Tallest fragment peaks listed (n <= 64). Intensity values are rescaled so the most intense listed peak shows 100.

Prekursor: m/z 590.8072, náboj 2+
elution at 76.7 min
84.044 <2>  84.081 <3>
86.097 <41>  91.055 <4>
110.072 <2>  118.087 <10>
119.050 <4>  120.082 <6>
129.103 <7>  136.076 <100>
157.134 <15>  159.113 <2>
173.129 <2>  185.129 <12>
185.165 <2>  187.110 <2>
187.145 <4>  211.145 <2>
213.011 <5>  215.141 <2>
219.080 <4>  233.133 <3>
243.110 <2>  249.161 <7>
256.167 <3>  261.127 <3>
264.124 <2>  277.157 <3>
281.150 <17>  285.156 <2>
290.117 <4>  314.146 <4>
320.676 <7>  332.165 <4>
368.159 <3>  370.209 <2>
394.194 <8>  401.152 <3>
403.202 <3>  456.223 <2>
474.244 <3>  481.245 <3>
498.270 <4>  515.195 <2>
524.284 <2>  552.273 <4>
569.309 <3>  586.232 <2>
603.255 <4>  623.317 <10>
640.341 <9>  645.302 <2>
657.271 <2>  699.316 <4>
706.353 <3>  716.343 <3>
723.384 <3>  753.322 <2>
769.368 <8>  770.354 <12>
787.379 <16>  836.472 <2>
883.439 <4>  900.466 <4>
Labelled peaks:
118.087 → y1
281.150 → y2
185.129 → b2
256.167 → b3
370.209 → b4
498.270 → b5
569.309 → b6
640.341 → b7
787.379 → b8
900.466 → b9
481.245 → b5-NH3
623.317 → b7-NH3
723.384 → b8-CH4SO
769.368 → b8-H2O
770.354 → b8-NH3
836.472 → b9-CH4SO
883.439 → b9-NH3
157.134 → a2
219.080 → internal AM[Oxidation]
233.133 → internal M[Oxidation]L-CO
243.110 → internal NQ
249.161 → internal LY-CO
261.127 → internal M[Oxidation]L
277.157 → internal LY
290.117 → internal AAM[Oxidation]
314.146 → internal ANQ
332.165 → internal AM[Oxidation]L
403.202 → internal AAM[Oxidation]L
84.044 → imm. Q-NH3
86.097 → imm. L/I
136.076 → imm. Y
Best candidate: ALANQAAM[Oxidation]LYV (very high)
Mods: oxidation on M8
Mass error: +3.4 ppm
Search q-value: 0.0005
Species: Homo sapiens
Observed mass: 1179.600 Da
Residues whose order the peaks leave open: A1-L2

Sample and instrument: This sample is of Homo sapiens origin. Conditions of this sample: extract: MHC class I immunoprecipitated peptides. Digestion: none; peptides measured without protease treatment. The mass spectrometer was orbitrap.